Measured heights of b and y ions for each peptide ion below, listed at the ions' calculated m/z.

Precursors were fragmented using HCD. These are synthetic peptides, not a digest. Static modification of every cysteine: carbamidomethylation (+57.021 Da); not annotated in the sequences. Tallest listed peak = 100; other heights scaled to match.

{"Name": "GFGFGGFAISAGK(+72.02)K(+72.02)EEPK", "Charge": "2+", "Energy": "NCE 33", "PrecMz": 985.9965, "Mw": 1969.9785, "mzs": [147.113, 205.097, 244.166, 262.119, 373.208, 409.187, 466.208, 502.251, 523.230, 702.367, 741.336, 902.483, 959.504, 1030.542, 1117.573, 1230.658, 1301.695, 1448.763, 1505.785, 1562.806], "intensities": [10, 30, 35, 57, 5, 4, 4, 16, 5, 26, 6, 9, 41, 30, 100, 48, 38, 9, 9, 20], "ann": ["y1", "b2", "y2", "b3", "y3", "b4", "b5", "y4", "b6", "y5", "b8", "y6", "y7", "y8", "y9", "y10", "y11", "y12", "y13", "y14"]}

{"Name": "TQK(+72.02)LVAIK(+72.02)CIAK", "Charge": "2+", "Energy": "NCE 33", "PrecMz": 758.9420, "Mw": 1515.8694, "mzs": [147.113, 218.150, 230.114, 331.234, 543.314, 642.382, 713.419, 826.503], "intensities": [1, 2, 100, 1, 9, 1, 4, 1], "ann": ["y1", "y2", "b2", "y3", "b4", "b5", "b6", "b7"]}

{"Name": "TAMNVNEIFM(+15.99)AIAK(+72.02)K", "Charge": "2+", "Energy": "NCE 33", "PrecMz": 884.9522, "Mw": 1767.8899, "mzs": [147.113, 173.092, 304.133, 347.229, 418.175, 418.266, 517.244, 531.350, 602.387, 749.423, 873.413, 896.491, 1009.575, 1138.618, 1252.661, 1351.729], "intensities": [59, 76, 22, 73, 47, 100, 32, 40, 30, 18, 9, 44, 22, 22, 36, 10], "ann": ["y1", "b2", "b3", "y2", "b4", "y3", "b5", "y4", "y5", "y6", "b8", "y7", "y8", "y9", "y10", "y11"]}

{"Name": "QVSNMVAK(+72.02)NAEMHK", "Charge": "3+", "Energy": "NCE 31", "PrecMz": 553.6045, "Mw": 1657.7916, "mzs": [147.113, 208.110, 228.134, 284.172, 315.166, 365.171, 415.212, 429.209, 465.229, 500.748, 550.282, 558.279, 615.292, 615.802, 622.801, 672.824, 729.335, 756.850, 929.451, 930.471, 1000.488, 1099.556, 1230.597], "intensities": [100, 1, 5, 15, 4, 4, 8, 5, 12, 17, 12, 2, 9, 12, 1, 2, 29, 1, 16, 6, 23, 5, 1], "ann": ["y1", "y3 2+", "b2", "y2", "b3", "y6 2+", "y3", "b4", "y7 2+", "y8 2+", "y9 2+", "b10 2+", "y5", "y10 2+", "b11 2+", "y11 2+", "y6", "b13 2+", "y7", "b8", "y8", "y9", "y10"]}

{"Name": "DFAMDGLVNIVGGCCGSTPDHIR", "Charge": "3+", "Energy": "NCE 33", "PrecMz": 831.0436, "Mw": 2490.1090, "mzs": [175.119, 263.103, 288.203, 334.140, 425.262, 637.342, 658.777, 708.311, 738.389, 750.313, 825.421, 882.443, 1042.474, 1259.526, 1316.547, 1415.615, 1642.742], "intensities": [46, 100, 15, 65, 39, 51, 11, 17, 12, 9, 9, 20, 21, 17, 91, 50, 9], "ann": ["y1", "b2", "y2", "b3", "y3", "y5", "y12 2+", "y13 2+", "y6", "b7", "y7", "y8", "y9", "y11", "y12", "y13", "y15"]}